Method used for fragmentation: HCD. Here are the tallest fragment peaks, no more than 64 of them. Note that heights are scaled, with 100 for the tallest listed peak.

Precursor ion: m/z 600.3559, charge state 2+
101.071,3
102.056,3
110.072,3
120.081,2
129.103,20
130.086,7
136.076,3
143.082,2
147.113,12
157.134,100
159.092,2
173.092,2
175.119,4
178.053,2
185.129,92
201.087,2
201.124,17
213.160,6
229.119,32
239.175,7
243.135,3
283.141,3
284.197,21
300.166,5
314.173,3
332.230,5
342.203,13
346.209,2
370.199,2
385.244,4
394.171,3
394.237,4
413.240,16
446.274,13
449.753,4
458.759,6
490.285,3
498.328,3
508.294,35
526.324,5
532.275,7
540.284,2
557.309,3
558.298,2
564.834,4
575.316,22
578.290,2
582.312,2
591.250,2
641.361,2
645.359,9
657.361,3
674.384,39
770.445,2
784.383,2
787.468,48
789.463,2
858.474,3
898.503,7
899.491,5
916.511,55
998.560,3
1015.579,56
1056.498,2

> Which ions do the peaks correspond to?
147.113 y1+ +K; 332.230 y3+ +GK; 446.274 y4+ +N; 575.316 y5+ +E; 674.384 y6+ +V; 787.468 y7+ +L; 394.237 y7++; 916.511 y8+ +E; 458.759 y8++; 1015.579 y9+ +V; 508.294 y9++; 564.834 y10++ +I; 185.129 b2+ +AI; 284.197 b3+ +V; 413.240 b4+ +E; 526.324 b5+ +L; 129.103 y1-H2O+; 130.086 y1-NH3+; 557.309 y5-H2O+; 657.361 y6-NH3+; 770.445 y7-NH3+; 898.503 y8-H2O+; 899.491 y8-NH3+; 449.753 y8-H2O++; 998.560 y9-NH3+; 157.134 a2+; 385.244 a4+; 498.328 a5+; 201.124 int(VE-CO); 213.160 int(IV); 229.119 int(VE); 243.135 int(EL); 300.166 int(NGK); 342.203 int(IVE); 102.056 immonium E

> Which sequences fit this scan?
  AIVELVENGKK (0.99)

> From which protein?
Myosin-9 (MYH9, P35579), residues 54 to 64.

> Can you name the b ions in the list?
b2, b3, b4 and b5.

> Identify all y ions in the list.
y1, y3, y4, y5, y6, y7, y8, y9 and y10.